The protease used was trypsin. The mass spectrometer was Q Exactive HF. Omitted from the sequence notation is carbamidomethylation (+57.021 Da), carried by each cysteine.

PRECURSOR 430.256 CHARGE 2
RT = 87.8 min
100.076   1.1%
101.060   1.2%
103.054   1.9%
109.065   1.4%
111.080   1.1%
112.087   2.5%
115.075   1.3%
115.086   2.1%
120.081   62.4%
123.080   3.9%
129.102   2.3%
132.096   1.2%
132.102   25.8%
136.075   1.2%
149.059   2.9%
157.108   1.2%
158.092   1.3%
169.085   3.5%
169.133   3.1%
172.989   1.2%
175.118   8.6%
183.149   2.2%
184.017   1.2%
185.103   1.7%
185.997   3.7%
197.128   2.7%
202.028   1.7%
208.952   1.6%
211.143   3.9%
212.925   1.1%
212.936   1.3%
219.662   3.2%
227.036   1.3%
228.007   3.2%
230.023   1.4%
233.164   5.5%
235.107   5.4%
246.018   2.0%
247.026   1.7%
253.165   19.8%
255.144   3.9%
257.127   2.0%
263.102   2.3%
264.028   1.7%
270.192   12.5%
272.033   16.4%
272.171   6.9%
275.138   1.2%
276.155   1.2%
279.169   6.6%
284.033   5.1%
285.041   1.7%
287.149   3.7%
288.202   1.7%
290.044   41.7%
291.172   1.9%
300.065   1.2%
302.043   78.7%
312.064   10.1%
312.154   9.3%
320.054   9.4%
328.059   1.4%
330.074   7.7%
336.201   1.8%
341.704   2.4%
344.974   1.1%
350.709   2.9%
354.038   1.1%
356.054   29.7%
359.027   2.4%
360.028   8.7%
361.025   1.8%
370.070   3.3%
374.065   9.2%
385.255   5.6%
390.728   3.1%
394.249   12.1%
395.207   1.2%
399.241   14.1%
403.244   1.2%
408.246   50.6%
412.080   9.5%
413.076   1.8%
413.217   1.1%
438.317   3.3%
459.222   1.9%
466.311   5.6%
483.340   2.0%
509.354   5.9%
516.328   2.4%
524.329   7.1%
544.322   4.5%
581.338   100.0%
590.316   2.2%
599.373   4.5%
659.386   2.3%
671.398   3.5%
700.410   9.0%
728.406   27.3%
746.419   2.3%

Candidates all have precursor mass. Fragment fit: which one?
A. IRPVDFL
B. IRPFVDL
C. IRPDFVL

A

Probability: 85%
Peak annotations:
m/z 132.10: y1
m/z 279.17: y2
m/z 590.32: y5
m/z 746.42: y6
m/z 270.19: b2
m/z 466.31: b4
m/z 581.34: b5
m/z 291.17: b5²⁺
m/z 728.41: b6
m/z 253.17: b2-NH3
m/z 438.32: a4
m/z 700.41: a6
m/z 312.15: int. PVD
m/z 459.22: int. PVDF
m/z 112.09: imm(R-NH3)
m/z 120.08: imm(F)